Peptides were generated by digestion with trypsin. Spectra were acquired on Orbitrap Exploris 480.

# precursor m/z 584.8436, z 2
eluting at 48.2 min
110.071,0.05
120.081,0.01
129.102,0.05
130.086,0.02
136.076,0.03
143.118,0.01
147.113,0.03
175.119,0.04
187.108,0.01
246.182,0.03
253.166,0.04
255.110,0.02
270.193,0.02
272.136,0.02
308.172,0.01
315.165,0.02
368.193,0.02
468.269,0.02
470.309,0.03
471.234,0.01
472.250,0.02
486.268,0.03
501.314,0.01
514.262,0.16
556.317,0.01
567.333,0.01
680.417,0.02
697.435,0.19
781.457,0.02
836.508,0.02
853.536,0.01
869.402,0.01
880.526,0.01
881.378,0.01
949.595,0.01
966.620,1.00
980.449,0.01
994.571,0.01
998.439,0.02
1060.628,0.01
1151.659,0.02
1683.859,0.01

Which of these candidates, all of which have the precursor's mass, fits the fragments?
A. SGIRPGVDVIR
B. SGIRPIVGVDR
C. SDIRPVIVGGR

Best fit: C
The matched b and y ions number 2 for A, 2 for B and 9 for C.

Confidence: near certain
Identified fragments: 966.620: y9; 697.435: y7; 175.119: y1; 272.136: y3-NH3; 836.508: y8-NH3; 781.457: b7; 270.193: int(IR); 472.250: b4; 949.595: y9-NH3; 994.571: b10; 880.526: b8; 853.536: y8; 501.314: y5